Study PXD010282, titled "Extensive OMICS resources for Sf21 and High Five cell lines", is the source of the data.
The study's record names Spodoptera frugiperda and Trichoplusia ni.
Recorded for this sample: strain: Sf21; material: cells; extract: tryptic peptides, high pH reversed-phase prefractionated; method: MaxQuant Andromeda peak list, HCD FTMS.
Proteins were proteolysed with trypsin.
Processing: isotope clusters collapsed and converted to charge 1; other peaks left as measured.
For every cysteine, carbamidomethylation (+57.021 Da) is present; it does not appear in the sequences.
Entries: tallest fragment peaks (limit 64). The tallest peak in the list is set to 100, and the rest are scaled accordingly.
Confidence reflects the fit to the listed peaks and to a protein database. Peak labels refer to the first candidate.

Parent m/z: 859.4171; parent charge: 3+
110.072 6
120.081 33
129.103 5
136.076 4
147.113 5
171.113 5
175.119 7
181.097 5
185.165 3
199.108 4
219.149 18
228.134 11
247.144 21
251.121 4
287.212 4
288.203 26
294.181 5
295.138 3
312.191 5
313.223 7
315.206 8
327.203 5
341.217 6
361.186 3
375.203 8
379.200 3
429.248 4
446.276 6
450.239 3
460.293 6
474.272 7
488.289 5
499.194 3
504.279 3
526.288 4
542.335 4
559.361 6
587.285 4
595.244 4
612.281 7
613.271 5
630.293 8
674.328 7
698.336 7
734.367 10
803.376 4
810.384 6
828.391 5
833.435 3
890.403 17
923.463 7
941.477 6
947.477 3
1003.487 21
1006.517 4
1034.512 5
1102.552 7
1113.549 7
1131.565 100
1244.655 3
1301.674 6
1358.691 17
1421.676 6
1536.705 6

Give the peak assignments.
110.072  imm(H)
120.081  imm(F)
129.103  y1-H2O
147.113  y1
181.097  y3-H2O(2+)
294.181  internal TIP-H2O
295.138  b3-CH4SO
312.191  internal TIP
379.200  y3
450.239  y4
499.194  b5-H2O
526.288  internal PTLVD
612.281  b6-H2O
613.271  b6-NH3
630.293  b6
674.328  y6
803.376  y7
810.384  b8-H2O
828.391  b8
890.403  y8
923.463  b9-H2O
941.477  b9
1003.487  y9
1102.552  y10
1421.676  y13
1536.705  y14

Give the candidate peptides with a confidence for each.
{"NPM[+15.9949]GTIPTLVDGDFVISESHATMK": "confident"}

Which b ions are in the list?
b6, b8 and b9.

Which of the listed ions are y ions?
y1, y3, y4, y6, y7, y8, y9, y10, y13 and y14.

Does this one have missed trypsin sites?
Zero.